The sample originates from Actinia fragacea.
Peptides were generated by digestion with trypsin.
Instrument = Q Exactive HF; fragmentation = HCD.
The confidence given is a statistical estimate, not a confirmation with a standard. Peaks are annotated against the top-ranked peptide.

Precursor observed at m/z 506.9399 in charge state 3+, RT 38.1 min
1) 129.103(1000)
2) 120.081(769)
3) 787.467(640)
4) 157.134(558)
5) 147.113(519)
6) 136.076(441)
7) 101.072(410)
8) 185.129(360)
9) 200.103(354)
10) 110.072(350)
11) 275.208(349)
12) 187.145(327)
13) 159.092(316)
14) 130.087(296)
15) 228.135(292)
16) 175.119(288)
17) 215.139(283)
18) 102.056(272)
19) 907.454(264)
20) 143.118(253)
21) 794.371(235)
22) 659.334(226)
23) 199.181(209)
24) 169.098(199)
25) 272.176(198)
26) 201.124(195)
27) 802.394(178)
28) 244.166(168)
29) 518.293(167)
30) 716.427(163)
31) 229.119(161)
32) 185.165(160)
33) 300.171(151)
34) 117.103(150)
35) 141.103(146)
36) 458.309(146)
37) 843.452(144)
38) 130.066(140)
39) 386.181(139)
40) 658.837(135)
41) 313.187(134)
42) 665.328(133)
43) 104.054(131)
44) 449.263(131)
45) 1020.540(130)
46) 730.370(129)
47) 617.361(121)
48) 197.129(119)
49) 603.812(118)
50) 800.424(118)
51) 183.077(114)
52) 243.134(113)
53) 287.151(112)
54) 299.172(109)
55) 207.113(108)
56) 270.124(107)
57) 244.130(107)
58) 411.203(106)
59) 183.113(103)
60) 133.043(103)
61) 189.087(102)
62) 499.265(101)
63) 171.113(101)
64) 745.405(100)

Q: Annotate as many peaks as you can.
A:
101.072 → immonium Q
102.056 → immonium E
104.054 → immonium M
129.103 → y1-H2O
130.087 → y1-NH3
147.113 → y1
157.134 → a2
159.092 → immonium W
185.129 → b2
275.208 → y2
313.187 → b3
386.181 → int AQW
499.265 → b4
518.293 → y5
603.812 → y10++
658.837 → y11-H2O++
659.334 → y11-NH3++
665.328 → y6
730.370 → y7-CH4SO
794.371 → y7
843.452 → y8-CH4SO
907.454 → y8
1020.540 → y9

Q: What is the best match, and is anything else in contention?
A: IAQWLLEM[+15.9949]GADKK
Estimated probability: 0.99

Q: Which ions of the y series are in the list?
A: y1, y2, y5, y6, y7, y8, y9 and y10.

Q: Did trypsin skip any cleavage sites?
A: Number missed: 1, directly after K12.

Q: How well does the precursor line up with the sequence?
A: Against the calculated m/z of 506.9377, the error is +4.4 ppm.

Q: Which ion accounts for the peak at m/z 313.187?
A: For m/z 313.187, the assignment is b3: the first 3 residues (IAQ), charge 1+.